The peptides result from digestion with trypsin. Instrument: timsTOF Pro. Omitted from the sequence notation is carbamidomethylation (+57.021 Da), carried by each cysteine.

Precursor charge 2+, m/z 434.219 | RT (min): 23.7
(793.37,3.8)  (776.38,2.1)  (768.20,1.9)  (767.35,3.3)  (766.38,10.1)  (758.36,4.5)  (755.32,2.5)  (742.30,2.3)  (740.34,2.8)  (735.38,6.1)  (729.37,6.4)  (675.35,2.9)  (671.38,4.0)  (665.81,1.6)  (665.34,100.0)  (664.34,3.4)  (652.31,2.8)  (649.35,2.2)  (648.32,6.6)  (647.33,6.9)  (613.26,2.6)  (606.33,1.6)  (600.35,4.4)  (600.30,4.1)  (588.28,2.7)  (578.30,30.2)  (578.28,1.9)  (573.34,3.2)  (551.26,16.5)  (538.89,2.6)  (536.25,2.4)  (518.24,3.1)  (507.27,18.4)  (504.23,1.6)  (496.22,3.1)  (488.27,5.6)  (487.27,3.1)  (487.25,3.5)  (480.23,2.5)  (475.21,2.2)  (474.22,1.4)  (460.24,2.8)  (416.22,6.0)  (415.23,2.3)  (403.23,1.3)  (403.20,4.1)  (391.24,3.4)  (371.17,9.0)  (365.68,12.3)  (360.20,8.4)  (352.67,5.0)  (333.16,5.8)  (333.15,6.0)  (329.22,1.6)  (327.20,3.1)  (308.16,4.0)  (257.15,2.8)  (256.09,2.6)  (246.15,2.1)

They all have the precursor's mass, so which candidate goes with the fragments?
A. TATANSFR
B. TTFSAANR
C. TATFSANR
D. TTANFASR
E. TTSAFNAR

Candidate E: TTSAFNAR. In terms of matched b and y ions, the counts are 1 for A, 3 for B, 2 for C, 2 for D and 5 for E.

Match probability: 99%
Fragment annotation: 333.15 -> int AFN, 360.20 -> y3, 507.27 -> y4, 578.30 -> y5, 647.33 -> y6-H2O, 648.32 -> y6-NH3, 665.34 -> y6, 766.38 -> y7